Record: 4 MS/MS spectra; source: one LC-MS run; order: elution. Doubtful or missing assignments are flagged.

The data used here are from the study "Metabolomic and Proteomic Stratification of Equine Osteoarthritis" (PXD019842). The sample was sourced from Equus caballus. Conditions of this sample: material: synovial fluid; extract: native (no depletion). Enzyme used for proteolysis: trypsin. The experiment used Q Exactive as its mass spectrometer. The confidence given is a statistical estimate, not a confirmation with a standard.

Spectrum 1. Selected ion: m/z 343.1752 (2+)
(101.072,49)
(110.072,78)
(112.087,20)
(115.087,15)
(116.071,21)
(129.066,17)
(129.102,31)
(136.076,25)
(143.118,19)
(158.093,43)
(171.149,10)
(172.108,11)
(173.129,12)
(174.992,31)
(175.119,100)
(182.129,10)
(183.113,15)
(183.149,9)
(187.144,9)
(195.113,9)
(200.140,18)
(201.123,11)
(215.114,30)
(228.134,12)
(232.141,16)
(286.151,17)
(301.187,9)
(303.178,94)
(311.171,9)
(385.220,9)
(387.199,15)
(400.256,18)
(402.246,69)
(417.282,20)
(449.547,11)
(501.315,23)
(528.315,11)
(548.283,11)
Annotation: no assignments
Proposed peptide: unassigned
Measured neutral mass: 684.336 Da
Part of the spectrum fits: KATVQVVAGR, charge 3, m/z 343.55; its peaks: 175.12 is y1+; 200.14 is b2+; 232.14 is y2+; 301.19 is b3+; 303.18 is y3+; 400.26 is b4+; 402.25 is y4+; 501.32 is y5+; 528.32 is b5+

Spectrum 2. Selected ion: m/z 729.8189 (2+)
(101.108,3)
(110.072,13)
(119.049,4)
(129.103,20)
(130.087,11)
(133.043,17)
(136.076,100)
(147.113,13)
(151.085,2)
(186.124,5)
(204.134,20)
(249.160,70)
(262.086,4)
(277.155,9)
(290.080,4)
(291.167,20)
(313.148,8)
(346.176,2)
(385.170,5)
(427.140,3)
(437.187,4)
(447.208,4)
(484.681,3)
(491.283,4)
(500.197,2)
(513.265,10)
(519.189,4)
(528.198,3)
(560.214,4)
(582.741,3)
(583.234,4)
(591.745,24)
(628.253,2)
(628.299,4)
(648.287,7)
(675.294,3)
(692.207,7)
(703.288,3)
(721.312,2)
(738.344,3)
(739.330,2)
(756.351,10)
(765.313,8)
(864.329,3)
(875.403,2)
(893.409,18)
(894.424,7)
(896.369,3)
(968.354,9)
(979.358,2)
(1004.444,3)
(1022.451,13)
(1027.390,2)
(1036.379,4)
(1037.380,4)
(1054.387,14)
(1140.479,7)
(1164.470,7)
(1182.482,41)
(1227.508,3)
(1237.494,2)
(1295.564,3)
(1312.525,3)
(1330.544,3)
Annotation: no assignments
Proposed peptide: no reliable match
Measured neutral mass: 1457.623 Da

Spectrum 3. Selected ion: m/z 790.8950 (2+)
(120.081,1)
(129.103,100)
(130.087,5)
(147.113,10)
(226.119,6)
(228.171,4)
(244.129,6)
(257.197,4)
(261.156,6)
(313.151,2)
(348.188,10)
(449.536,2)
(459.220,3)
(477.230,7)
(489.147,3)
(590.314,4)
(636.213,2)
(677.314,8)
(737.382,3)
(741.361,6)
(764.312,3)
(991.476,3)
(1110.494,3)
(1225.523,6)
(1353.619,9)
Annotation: 147.11 is y1+ +K; 261.16 is y2+ +N; 348.19 is y3+ +S; 477.23 is y4+ +E; 590.31 is y5+ +I; 737.38 is y6+ +F; 1110.49 is y9+ +DEE; 1225.52 is y10+ +D; 1353.62 is y11+ +K; 677.31 is y11++; 741.36 is y12++ +K; 228.17 is b2+ +VK; 991.48 is b8+; 129.10 is y1-H2O+; 130.09 is y1-NH3+; 244.13 is y2-NH3+; 459.22 is y4-H2O+; 257.20 is KK internal; 489.15 is DDEE internal; 120.08 is Imm-F
Proposed peptide: VKKDDEEFIESNK (high, 99%)
Mass error: +1.6 ppm; Bonds covered: 10 of 12; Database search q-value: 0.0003; Measured neutral mass: 1579.775 Da

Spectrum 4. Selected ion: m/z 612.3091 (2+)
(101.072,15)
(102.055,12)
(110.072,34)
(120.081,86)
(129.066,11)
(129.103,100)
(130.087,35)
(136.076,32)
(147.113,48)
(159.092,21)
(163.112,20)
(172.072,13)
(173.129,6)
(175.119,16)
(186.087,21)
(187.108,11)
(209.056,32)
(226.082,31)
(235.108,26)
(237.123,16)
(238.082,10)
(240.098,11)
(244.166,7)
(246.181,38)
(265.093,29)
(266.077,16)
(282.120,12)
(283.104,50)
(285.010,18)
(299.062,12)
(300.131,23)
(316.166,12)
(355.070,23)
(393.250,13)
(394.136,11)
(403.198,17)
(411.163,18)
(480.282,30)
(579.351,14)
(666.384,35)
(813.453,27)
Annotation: 147.11 is y1+ +K; 246.18 is y2+ +V; 393.25 is y3+ +F; 480.28 is y4+ +S; 579.35 is y5+ +V; 666.38 is y6+ +S; 813.45 is y7+ +F; 226.08 is b2+ +(pyro)-QN; 283.10 is b3+ +G; 411.16 is b4+ +Q; 129.10 is y1-H2O+; 130.09 is y1-NH3+; 209.06 is b2-NH3+; 265.09 is b3-H2O+; 266.08 is b3-NH3+; 394.14 is b4-NH3+; 172.07 is NG internal; 186.09 is GQ internal; 187.11 is SV internal; 235.11 is FS internal; 300.13 is NGQ internal; 101.07 is Imm-Q; 120.08 is Imm-F
Proposed peptide: (pyro)-QNGQFSVSFVK (high, 99%)
Mass error: +4.4 ppm; Bonds covered: 9 of 10; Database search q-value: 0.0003; Measured neutral mass: 1222.604 Da